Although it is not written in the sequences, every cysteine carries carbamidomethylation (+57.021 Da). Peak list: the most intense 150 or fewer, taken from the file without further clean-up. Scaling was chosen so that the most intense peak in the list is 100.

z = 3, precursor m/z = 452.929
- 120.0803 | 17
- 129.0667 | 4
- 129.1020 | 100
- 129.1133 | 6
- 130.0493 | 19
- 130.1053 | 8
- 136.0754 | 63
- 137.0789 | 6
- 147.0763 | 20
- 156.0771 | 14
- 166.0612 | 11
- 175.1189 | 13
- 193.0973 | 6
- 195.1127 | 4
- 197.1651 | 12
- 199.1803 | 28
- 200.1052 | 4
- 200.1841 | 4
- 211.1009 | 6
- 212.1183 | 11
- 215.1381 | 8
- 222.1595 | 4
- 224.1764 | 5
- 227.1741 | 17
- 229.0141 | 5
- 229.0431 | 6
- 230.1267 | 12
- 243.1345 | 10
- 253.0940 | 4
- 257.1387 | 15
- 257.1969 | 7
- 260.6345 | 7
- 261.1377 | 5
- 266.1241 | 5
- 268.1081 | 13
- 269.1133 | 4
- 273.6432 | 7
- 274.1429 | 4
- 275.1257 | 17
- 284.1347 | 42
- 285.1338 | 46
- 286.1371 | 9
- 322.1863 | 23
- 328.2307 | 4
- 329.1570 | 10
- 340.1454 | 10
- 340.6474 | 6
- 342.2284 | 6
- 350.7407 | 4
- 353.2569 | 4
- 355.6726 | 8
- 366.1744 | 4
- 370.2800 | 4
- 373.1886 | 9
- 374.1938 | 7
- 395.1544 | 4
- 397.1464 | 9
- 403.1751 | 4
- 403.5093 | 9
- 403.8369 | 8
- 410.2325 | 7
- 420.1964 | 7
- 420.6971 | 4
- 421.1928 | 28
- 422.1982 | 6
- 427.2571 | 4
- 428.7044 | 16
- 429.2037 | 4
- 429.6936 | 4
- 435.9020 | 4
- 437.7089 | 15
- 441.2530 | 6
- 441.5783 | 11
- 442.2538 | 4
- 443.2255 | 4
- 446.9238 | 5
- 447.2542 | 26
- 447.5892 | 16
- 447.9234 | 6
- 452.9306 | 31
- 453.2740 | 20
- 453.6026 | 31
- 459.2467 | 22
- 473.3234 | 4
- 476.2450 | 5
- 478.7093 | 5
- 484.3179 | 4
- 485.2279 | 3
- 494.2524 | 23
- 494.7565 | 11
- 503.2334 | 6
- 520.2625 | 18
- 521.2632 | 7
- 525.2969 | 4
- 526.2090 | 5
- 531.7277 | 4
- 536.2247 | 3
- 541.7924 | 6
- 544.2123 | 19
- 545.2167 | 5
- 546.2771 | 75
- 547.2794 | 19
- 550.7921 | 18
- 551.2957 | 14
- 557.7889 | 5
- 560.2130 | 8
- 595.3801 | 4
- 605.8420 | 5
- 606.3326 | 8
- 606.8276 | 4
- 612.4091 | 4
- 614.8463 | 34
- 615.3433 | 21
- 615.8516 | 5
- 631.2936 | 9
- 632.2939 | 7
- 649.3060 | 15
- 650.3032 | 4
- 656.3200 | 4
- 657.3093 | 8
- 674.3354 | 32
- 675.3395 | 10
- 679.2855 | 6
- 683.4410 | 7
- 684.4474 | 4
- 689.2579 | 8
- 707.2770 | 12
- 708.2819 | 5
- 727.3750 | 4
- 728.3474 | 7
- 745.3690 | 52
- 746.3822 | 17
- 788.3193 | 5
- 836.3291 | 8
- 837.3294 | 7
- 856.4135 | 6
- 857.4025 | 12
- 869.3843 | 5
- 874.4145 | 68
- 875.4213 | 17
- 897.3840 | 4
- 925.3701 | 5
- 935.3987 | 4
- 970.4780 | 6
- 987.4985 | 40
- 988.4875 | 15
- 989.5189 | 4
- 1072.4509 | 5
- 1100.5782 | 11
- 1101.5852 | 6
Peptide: KKLLEAQSHFR
How sure: very high
Modified residues: none | Calculated monoisotopic mass: 1355.7674 Da | Share of listed intensity explained: 57% | Cleavages seen: 10 of 10 | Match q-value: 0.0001 | Protein match: Spectrin alpha chain, non-erythrocytic 1 (SPTAN1, Q13813) | Position in protein: 2077-2087 | Organism: Homo sapiens | Measured neutral mass: 1355.765 Da | Order taken from the database: none
Explained peaks: 175.1189 y1 | 322.1863 y2 | 459.2467 y3 | 230.1267 y3²⁺ | 546.2771 y4 | 273.6432 y4²⁺ | 674.3354 y5 | 745.3690 y6 | 373.1886 y6²⁺ | 874.4145 y7 | 437.7089 y7²⁺ | 987.4985 y8 | 494.2524 y8²⁺ | 1100.5782 y9 | 550.7921 y9²⁺ | 614.8463 y10²⁺ | 410.2325 y10³⁺ | 257.1969 b2 | 129.1020 b2²⁺ | 370.2800 b3 | 612.4091 b5 | 683.4410 b6 | 342.2284 b6²⁺ | 656.3200 y5-H2O | 657.3093 y5-NH3 | 329.1570 y5-NH3²⁺ | 728.3474 y6-NH3 | 856.4135 y7-H2O | 428.7044 y7-H2O²⁺ | 970.4780 y8-NH3 | 541.7924 y9-H2O²⁺ | 605.8420 y10-H2O²⁺ | 606.3326 y10-NH3²⁺ | 353.2569 b3-NH3 | 595.3801 b5-NH3 | 441.2530 b8-NH3²⁺ | 446.9238 p-H2O³⁺ | 447.2542 p-NH3³⁺ | 452.9306 p³⁺ | 199.1803 int LL-CO | 215.1381 int LE-CO | 227.1741 int LL | 243.1345 int LE | 257.1387 int HF-CO | 285.1338 int HF | 427.2571 int LLEA | 120.0803 imm F | 129.1133 imm R | 200.1841 int LL-CO 13C | 274.1429 y4²⁺ 13C | 286.1371 int HF 13C | 429.2037 y7-H2O²⁺ 13C | 447.5892 p-NH3³⁺ 13C | 447.9234 p-NH3³⁺ 13C2 | 494.7565 y8²⁺ 13C | 547.2794 y4 13C | 551.2957 y9²⁺ 13C | 615.3433 y10²⁺ 13C | 675.3395 y5 13C | 684.4474 b6 13C | 875.4213 y7 13C | 1101.5852 y9 13C

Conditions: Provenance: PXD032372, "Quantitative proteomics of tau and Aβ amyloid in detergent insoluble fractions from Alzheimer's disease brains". Source species: Homo sapiens. Proteolysis: Lys-N. These are HCD spectra acquired on Orbitrap Eclipse.